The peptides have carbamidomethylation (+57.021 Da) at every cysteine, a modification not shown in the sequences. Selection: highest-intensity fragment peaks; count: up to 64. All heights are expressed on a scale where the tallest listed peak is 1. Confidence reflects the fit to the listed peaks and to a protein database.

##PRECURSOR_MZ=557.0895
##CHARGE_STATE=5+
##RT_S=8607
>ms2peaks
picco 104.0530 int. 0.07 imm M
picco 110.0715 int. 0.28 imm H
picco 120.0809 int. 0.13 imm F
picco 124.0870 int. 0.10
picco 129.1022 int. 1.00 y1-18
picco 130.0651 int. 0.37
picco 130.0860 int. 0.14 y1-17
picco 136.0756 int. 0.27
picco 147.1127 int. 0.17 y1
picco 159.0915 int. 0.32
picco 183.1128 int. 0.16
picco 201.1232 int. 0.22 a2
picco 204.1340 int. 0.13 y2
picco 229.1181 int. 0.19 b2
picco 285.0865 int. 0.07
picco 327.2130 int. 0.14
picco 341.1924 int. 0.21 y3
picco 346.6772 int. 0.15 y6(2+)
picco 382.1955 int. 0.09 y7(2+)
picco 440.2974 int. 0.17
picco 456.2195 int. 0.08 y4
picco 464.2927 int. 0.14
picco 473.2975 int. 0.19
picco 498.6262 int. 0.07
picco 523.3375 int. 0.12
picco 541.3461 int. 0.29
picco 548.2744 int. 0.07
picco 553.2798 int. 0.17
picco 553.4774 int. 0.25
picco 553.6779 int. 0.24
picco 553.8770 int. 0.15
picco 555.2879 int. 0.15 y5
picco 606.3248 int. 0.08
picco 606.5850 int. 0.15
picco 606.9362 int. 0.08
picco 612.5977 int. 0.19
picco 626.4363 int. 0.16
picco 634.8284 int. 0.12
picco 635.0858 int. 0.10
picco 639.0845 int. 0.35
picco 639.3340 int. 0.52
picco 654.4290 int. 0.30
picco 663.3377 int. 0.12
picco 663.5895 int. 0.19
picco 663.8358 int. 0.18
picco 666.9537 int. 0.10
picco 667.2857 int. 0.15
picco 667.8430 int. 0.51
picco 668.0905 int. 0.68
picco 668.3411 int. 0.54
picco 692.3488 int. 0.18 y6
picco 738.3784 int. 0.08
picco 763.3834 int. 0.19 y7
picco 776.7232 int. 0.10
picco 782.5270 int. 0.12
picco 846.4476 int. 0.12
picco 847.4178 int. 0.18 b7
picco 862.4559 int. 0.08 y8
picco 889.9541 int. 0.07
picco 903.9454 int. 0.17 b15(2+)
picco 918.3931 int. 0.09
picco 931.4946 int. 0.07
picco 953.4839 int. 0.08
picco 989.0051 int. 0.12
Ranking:
1. LDMSRFPVENIRNFSIVAHVDHGK: probable
Modified residues: none | Molecular formula: C123H193N37O35S | Intensity explained: 30% | Source protein: Translation factor GUF1, mitochondrial (GUF1, Q8N442) | Residues: 58-81 | Taxon: Homo sapiens | Observed mass: 2780.411 Da | Stretches of unproven order: L1-D2, M3-P7, V8-S15

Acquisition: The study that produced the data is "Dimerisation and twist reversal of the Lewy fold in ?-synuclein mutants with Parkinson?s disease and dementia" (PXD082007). Sample organism: Homo sapiens. The sample: material: brain; extract: sarkosyl-insoluble fraction; clinical group: Parkinson's disease; method: label-free LC-MS/MS, Q Exactive Plus. The protein sample was treated with trypsin for digestion. Fragmentation | HCD.